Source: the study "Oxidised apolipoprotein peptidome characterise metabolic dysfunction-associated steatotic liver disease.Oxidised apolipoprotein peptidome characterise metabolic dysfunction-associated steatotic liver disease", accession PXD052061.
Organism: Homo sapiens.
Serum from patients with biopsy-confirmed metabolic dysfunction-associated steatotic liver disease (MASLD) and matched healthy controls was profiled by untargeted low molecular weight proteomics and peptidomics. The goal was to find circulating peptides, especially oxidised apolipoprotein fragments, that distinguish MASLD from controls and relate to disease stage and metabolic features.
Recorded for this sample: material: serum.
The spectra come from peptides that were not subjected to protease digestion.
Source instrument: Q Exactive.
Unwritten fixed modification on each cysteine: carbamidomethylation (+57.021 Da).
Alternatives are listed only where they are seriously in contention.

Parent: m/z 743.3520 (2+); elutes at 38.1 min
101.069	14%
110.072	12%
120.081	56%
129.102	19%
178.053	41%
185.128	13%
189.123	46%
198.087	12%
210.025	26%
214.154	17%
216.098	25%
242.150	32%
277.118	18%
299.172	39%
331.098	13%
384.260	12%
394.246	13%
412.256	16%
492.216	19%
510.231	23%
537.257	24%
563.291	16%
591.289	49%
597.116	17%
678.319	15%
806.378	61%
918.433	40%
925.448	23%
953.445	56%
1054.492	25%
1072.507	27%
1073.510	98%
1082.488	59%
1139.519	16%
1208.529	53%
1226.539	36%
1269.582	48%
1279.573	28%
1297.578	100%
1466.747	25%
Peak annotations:
189.12 → y2 +LG
492.22 → b4
591.29 → b5 +V
678.32 → b6 +S
806.38 → b7 +Q
953.45 → b8 +F
1082.49 → b9 +E
1139.52 → b10 +G
1226.54 → b11 +S
1297.58 → b12 +A
1208.53 → b11-18
1279.57 → b12-18
563.29 → a5
925.45 → a8
1054.49 → a9
1269.58 → a12
185.13 → int. AL
198.09 → int. SQ-18
216.10 → int. SQ
277.12 → int. FE
101.07 → imm(Q)
120.08 → imm(F)
Call: GRDYVSQFEGSALG (prob. 0.99)
PTMs: none | Elemental formula: C64H96N18O23 | Mass error: -0.1 ppm | Intensity explained: 61% | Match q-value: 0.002 | From protein: Apolipoprotein A-I (APOA1, P02647) | Protein positions: 50-63 | Observed mass: 1484.689 Da | Order taken from the database: G1-Y4, L13-G14
Probably mixed in: QLGLPGPPDVPDHAA, charge 2, m/z 742.38; its peaks: b2 242.15, b3 299.17, b4 412.26, y5 510.23, y9 918.43, y11 1072.51